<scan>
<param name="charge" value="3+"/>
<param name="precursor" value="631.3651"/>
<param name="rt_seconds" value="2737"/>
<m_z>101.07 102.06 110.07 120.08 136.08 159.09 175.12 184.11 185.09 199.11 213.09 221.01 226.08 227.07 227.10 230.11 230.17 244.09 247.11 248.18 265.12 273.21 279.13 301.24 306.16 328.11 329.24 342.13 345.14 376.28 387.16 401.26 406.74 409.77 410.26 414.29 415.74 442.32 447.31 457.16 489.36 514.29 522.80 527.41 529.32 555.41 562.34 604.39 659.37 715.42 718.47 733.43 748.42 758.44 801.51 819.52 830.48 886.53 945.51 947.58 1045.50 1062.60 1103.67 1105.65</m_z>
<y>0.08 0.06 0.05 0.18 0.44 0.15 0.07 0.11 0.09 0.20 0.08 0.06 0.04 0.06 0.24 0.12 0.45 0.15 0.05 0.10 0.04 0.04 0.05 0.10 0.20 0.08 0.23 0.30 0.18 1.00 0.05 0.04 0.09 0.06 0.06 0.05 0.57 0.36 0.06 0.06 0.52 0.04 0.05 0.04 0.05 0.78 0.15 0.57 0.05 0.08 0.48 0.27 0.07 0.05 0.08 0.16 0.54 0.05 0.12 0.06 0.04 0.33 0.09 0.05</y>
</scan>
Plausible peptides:
* (+229.16)-VLLYTQDPEDLK(+229.16) (prob. 99%)
Molecular formula: C81[13C]8H144N16[15N]2O26 | Precursor mass error: +1.4 ppm | Bonds covered: 11 of 11 | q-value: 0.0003 | Taxon: Oceanidesulfovibrio marinus | Residues the ladder does not order: none
Annotated peaks: imm Q = 101.07 | imm E = 102.06 | imm Y = 136.08 | DP-28 internal = 185.09 | PE-28 internal = 199.11 | DP internal = 213.09 | PE internal = 227.10 | TQ internal = 230.11 | whole tag = 230.17 | QD internal = 244.09 | YT-18 internal = 247.11 | YT internal = 265.12 | a1 = 301.24 | b1 = 329.24 | DPE internal = 342.13 | TQD internal = 345.14 | y1 = 376.28 | y5-18^2+ = 406.74 | y5^2+ = 415.74 | b2 = 442.32 | DPED internal = 457.16 | y2 = 489.36 | a3 = 527.41 | b3 = 555.41 | y3 = 604.39 | y4-18 = 715.42 | b4 = 718.47 | y4 = 733.43 | b5-18 = 801.51 | b5 = 819.52 | y5 = 830.48 | y6 = 945.51 | b6 = 947.58 | b7 = 1062.60

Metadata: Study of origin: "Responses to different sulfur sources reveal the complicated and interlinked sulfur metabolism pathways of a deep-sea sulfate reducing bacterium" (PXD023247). The origin of the sample is Oceanidesulfovibrio marinus. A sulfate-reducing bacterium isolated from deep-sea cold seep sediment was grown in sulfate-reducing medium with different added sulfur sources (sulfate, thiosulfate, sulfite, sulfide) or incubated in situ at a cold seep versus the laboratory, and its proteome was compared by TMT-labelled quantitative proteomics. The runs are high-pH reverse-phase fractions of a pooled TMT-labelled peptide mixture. The sample: run type: fraction series; strain: CS1; material: cells. Proteins were proteolysed with trypsin. Data were collected with HCD fragmentation on Q Exactive Plus.